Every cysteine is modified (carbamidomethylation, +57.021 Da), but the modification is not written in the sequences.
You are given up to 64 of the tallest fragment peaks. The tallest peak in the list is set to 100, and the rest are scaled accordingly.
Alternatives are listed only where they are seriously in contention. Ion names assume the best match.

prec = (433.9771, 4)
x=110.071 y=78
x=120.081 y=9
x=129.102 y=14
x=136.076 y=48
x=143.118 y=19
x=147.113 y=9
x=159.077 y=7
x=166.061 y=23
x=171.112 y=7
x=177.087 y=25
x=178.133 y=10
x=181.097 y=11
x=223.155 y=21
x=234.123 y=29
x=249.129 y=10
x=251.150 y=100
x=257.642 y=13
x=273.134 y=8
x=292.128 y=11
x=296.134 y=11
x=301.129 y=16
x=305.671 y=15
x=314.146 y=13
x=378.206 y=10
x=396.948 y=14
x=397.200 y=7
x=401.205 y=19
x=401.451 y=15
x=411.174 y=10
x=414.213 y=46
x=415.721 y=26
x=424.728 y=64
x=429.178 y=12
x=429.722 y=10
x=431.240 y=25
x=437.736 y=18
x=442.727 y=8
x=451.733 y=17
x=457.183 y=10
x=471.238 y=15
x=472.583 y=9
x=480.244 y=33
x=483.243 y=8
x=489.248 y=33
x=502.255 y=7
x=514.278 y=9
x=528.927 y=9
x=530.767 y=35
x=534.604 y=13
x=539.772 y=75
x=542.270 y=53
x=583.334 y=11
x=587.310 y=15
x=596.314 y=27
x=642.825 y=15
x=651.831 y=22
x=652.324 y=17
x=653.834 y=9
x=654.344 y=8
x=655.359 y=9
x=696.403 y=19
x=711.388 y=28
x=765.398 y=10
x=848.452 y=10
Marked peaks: y_2 (177.087) | y_3 (314.146) | y_5 (583.334) | y_6 (711.388) | y_7 (848.452) | y_7^2+ (424.728) | y_8^2+ (489.248) | y_9^2+ (539.772) | y_10^2+ (596.314) | b_2 (251.150) | b_3 (414.213) | b_4 (542.270) | b_5 (655.359) | b_10^2+ (653.834) | y_2-18 (159.077) | y_3-18 (296.134) | y_7-18^2+ (415.721) | y_8-18^2+ (480.244) | y_9-18^2+ (530.767) | y_10-18^2+ (587.310) | y_11-17^2+ (651.831) | a_2 (223.155) | a_4 (514.278) | precursor-17^4+ (429.722) | internal HY-28 (273.134) | internal YQ (292.128) | internal HY (301.129) | imm(H) (110.071) | imm(Y) (136.076) | y_11-17^2+ 13C (652.324) | b_10^2+ 13C (654.344)
Sequences that fit:
1) LHYQLTEHQRIHTG (0.99)
Modifications: none | Elemental formula: C76H117N25O22 | Matched intensity: 67% | Backbone bonds with an ion: 11 of 13 | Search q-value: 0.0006 | Measured neutral mass: 1731.879 Da | Specificity: one end was not made by the enzyme

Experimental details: Experimental condition: run type: standard; material: synthetic tryptic peptide pool. Instrument: Orbitrap Fusion ETD, HCD. The peptides are synthetic standards.